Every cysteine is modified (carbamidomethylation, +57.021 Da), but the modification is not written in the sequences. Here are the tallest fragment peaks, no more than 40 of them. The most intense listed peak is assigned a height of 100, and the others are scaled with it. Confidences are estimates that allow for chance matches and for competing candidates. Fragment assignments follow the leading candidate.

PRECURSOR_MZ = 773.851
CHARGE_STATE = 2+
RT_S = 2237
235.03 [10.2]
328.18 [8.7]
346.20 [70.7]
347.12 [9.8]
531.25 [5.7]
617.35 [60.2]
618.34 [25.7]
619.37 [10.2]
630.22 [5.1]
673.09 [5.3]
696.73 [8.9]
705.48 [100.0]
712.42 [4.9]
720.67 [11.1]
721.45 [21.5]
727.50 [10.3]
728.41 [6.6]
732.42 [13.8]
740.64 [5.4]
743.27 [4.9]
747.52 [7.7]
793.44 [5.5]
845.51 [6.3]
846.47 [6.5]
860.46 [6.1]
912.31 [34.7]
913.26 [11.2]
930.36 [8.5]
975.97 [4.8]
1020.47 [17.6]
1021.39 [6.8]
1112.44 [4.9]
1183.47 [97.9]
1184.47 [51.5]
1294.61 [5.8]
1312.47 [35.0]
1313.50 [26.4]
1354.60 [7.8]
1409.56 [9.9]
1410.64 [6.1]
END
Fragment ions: y5+ (617.35), y6+ +D (732.42), y7+ +Q (860.46), y8+ +C (1020.47), y9+ +Y (1183.47), y10+ +E (1312.47), y11+ +P (1409.56), y11++ (705.48), b2+ +HP (235.03), b7+ (930.36), y10-H2O+ (1294.61), b3-H2O+ (346.20), b7-H2O+ (912.31), b9-H2O+ (1112.44), b11-H2O+ (1354.60), y11-H2O++ or y11-NH3++ (696.73), y5+ 13C (618.34), y8+ 13C (1021.39), y9+ 13C (1184.47), y10+ 13C (1313.50), y11+ 13C (1410.64)
Possible peptides:
1. HPEYCQDSLLER - 99%
Mods: only the fixed ones
Elemental formula: C65H99N19O23S
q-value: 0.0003
Precursor neutral mass: 1545.687 Da
Stretches of unproven order: S8-R12

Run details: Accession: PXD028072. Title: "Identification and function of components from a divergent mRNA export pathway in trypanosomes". Species sampled: Trypanosoma cruzi Dm28c. Sample conditions: strain: Dm28c; genotype: wild type. Peptides were generated by digestion with trypsin. The instrument was LTQ Orbitrap XL ETD. Fragment masses are of low resolution, good to about 0.5 m/z.